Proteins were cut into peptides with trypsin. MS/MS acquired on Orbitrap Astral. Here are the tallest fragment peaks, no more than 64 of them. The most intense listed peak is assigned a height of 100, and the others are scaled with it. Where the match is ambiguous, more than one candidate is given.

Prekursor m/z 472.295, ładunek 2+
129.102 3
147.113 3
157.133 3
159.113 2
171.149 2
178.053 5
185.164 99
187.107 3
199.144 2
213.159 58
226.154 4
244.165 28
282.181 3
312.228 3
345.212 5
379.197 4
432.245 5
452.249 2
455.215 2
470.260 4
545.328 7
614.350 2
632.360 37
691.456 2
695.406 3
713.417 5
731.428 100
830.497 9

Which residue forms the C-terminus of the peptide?
K, lysine.

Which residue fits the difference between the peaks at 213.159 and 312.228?
With a residue mass of 99.068, valine (V) matches the gap of 99.069.

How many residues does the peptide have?
It has 9 residues.

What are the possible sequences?
LVVSLSTPK
Est. probability: 99%

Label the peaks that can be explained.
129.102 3 [y1-H2O]
147.113 3 [y1]
157.133 3 [unassigned]
159.113 2 [internal VS-CO]
171.149 2 [internal VV-CO]
178.053 5 [unassigned]
185.164 99 [a2]
187.107 3 [internal VS]
199.144 2 [internal VV]
213.159 58 [b2]
226.154 4 [y2-H2O]
244.165 28 [y2]
282.181 3 [unassigned]
312.228 3 [b3]
345.212 5 [y3]
379.197 4 [unassigned]
432.245 5 [y4]
452.249 2 [unassigned]
455.215 2 [unassigned]
470.260 4 [unassigned]
545.328 7 [y5]
614.350 2 [y6-H2O]
632.360 37 [y6]
691.456 2 [unassigned]
695.406 3 [unassigned]
713.417 5 [y7-H2O]
731.428 100 [y7]
830.497 9 [y8]

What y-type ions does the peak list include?
y1, y2, y3, y4, y5, y6, y7 and y8.

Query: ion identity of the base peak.
Peak at m/z 731.428, assigned y7: the last 7 residues (VSLSTPK), charge 1+.

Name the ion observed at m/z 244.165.
The ion at m/z 244.165 is y2, corresponding to the last 2 residues (PK), charge 1+.

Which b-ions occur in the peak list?
b2 and b3.